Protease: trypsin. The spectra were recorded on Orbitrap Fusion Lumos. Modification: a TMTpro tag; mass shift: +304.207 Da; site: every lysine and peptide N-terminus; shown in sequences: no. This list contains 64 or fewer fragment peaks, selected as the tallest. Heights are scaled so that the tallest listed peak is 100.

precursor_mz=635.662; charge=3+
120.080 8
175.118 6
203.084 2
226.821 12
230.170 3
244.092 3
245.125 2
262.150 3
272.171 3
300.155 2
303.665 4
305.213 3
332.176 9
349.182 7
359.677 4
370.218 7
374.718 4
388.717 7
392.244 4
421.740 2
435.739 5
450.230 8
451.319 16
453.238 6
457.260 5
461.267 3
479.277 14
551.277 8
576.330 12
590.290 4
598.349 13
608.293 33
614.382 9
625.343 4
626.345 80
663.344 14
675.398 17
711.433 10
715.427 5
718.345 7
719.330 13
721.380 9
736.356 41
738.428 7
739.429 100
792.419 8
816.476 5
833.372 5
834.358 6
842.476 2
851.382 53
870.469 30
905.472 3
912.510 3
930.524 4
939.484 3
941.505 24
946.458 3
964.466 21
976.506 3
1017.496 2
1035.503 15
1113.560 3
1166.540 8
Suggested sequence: SSFIMAIDQGTTSSR
How sure: 99%
Modified residues: only the fixed ones; Chemical formula: C74[13C]7H134N20[15N]2O28S; Explained intensity: 74%; Bond coverage: 14 of 14; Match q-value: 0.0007; From protein: Glycerol kinase (glpK, Q6MJQ2); Position in protein: 4-18; Precursor neutral mass: 1903.964 Da; Residues the ladder does not order: none
Identified fragments:
* 739.429 = b4
* 626.345 = b3
* 851.382 = y8
* 736.356 = y7
* 608.293 = y6
* 870.469 = b5
* 941.505 = b6
* 964.466 = y9
* 1035.503 = y10
* 479.277 = b2
* 719.330 = y7-NH3
* 598.349 = a3
* 711.433 = a4
* 120.080 = Imm-F
* 551.277 = y5
* 450.230 = y4
* 1166.540 = y11
* 349.182 = y3
* 718.345 = y7-H2O
* 175.118 = y1
* 834.358 = y8-NH3
* 833.372 = y8-H2O
* 392.244 = b1
* 359.677 = y7-H2O^2
* 590.290 = y6-H2O
* 262.150 = y2
* 305.213 = intact tag
* 461.267 = b2-H2O
* 946.458 = y9-H2O
* 244.092 = int DQ
* 203.084 = int MA
* 842.476 = a5
* 300.155 = int AID
* 1017.496 = y10-H2O
* 245.125 = y2-NH3